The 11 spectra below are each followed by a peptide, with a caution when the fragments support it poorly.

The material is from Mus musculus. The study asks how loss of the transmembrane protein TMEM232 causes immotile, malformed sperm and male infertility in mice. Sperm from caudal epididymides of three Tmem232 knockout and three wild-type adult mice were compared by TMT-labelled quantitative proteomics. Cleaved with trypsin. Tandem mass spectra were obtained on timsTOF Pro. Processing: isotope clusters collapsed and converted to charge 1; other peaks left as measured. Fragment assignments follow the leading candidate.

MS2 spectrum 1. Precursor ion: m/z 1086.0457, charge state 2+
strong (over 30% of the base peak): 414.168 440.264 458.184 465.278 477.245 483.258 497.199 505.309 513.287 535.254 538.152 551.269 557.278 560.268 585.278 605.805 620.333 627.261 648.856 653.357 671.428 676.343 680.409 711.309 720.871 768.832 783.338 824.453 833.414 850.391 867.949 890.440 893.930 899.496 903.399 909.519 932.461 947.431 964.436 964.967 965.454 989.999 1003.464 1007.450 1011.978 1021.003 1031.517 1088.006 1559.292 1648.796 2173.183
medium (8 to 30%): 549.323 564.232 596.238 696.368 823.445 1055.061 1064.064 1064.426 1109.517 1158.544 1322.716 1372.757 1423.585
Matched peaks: none made
Potential peptides: no peptide assigned

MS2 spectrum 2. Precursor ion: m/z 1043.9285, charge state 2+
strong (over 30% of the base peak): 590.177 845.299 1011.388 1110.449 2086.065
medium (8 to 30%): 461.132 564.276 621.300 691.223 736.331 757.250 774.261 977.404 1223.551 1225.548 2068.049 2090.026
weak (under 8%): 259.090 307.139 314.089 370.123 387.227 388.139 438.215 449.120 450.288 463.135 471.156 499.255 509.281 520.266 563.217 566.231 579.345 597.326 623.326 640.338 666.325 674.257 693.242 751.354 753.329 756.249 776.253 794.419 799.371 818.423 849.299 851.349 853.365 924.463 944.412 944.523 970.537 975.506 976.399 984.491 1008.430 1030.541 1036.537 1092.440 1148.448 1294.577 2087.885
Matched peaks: none made
Potential peptides: unidentified

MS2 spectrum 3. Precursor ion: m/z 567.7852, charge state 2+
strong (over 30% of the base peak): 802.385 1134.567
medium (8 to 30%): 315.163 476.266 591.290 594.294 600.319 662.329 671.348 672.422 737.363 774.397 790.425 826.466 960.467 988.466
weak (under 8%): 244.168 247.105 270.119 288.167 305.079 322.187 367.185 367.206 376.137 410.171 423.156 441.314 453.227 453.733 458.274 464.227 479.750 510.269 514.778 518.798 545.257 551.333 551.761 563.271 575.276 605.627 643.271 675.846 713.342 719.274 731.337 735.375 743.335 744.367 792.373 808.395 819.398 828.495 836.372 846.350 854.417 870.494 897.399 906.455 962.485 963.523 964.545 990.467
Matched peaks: none made
Potential peptides: unknown

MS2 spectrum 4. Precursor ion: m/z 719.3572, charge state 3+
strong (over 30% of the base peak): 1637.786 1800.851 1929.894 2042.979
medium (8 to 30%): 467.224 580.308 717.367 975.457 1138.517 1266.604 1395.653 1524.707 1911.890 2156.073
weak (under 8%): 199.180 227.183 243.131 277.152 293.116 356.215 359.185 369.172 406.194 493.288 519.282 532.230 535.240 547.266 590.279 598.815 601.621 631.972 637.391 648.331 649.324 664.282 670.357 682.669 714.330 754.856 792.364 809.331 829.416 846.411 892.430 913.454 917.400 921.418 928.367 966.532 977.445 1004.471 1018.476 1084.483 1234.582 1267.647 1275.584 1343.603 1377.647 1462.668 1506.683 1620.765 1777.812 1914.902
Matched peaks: none made
Potential peptides: no peptide assigned

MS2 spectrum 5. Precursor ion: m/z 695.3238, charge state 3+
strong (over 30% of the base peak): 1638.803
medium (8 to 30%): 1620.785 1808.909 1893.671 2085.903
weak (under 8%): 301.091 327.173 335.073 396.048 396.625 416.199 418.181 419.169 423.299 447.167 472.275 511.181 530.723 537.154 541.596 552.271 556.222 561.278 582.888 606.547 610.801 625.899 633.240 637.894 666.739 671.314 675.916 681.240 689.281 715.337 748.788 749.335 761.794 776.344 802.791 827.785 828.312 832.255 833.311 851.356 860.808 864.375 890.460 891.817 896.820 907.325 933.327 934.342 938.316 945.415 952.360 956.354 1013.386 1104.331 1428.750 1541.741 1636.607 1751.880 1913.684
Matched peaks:
749.335 y7
864.375 y8
671.314 y12²⁺
1541.741 y14
1638.803 y15
1751.880 y16
1808.909 y17
561.278 b10²⁺
610.801 b11²⁺
945.415 y9-H2O
1620.785 y15-H2O
552.271 b10-H2O²⁺
Potential peptides:
1. DC(cam)GIPLSHLQVDGGMTNNR: 90%
Mass error: -3.8 ppm
Matched intensity: 47%
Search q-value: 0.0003
From protein: Glycerol kinase 2 (Gk2, Q9WU65)
Location: 414-432

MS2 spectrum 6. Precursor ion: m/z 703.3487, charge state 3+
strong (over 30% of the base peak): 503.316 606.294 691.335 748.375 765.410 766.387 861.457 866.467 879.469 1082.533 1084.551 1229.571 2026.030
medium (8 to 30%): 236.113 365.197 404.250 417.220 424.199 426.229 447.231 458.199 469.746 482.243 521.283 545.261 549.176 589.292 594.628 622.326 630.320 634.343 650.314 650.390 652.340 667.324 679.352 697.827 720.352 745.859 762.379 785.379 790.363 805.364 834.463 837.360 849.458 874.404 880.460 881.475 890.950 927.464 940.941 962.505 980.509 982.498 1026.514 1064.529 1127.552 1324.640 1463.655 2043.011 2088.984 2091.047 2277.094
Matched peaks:
404.250 y4
503.316 y5
650.390 y6
765.410 y7
866.467 y8
1082.533 y10
1229.571 y11
940.941 y18²⁺
365.197 b3
521.283 b5
622.326 b6
679.352 b7
766.387 b8
879.469 b9
1026.514 b10
1127.552 b11
482.243 y9-H2O²⁺
1064.529 y10-H2O
606.294 y11-H2O²⁺
1324.640 y12-H2O
785.379 y15-H2O²⁺
748.375 b8-H2O
861.457 b9-H2O
962.505 b10-CH4SO
Potential peptides:
1. NLHGVTGSLM(ox)TDTDFVSAVK: 99%
Mass error: -0.6 ppm
Matched intensity: 58%
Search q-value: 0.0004
From protein: A-kinase anchor protein 3 (Akap3, O88987)
Location: 342-361

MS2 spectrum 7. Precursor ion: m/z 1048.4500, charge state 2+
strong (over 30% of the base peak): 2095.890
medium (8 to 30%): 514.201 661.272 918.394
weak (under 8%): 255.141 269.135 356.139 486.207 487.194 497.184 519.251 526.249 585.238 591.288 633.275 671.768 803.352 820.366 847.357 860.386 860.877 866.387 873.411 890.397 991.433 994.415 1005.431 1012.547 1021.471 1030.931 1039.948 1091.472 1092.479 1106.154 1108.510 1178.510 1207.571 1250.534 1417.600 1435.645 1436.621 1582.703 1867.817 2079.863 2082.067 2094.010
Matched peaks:
994.415 y8
1091.472 y9
1178.510 y10
1435.645 y12
1582.703 y13
860.386 y14²⁺
514.201 b4
661.272 b5
847.357 b6
918.394 b7
1005.431 b8
1417.600 y12-H2O
497.184 b4-NH3
890.397 a7
1039.948 prec-NH3²⁺
2095.890 prec
356.139 internal SMH
1092.479 y9 iso1
Potential peptides:
1. DNFHFWASPEGSMHFMR: 90%
Mass error: +1.2 ppm
Matched intensity: 75%
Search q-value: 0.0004
From protein: Calicin (Ccin, Q8CDE2)
Location: 158-174

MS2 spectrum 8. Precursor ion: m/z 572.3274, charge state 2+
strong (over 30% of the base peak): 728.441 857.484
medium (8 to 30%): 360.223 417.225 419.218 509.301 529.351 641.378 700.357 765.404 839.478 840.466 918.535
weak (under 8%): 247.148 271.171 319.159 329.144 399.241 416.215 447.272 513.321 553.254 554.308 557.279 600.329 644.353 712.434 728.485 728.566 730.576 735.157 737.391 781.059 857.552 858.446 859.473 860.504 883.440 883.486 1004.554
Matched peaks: none made
Potential peptides: no confident match

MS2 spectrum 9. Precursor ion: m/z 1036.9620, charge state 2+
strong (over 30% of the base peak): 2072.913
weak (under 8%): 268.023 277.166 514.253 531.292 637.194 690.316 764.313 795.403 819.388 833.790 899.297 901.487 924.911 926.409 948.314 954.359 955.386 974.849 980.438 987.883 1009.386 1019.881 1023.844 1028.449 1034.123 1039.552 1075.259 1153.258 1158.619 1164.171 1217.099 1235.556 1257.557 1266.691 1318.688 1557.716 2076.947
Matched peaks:
531.292 y4
901.487 y8
924.911 y16²⁺
1009.386 b9
514.253 y4-NH3
1028.449 prec-NH3²⁺
2072.913 prec
Potential peptides:
1. (pyro)-QIPSDGHC(cam)MYGALEDQLR: 60%
2. another sequence or form: 40%

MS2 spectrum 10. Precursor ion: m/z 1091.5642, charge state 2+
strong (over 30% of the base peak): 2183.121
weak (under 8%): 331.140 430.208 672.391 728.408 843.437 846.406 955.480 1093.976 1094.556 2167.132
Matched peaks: none made
Potential peptides: not identified

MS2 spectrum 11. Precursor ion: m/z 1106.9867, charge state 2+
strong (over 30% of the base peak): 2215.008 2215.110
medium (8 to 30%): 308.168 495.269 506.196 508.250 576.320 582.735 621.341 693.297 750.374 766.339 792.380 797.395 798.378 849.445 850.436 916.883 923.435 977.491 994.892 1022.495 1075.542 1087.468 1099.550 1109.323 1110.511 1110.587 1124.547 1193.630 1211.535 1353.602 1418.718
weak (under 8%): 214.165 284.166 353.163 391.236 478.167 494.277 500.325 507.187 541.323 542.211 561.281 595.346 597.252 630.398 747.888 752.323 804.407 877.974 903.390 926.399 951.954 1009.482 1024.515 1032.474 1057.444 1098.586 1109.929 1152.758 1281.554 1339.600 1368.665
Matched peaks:
597.252 b5
Potential peptides:
1. FFAC(cam)APNYSYAALC(cam)EC(cam)LR: 60%
2. another sequence or form: 40%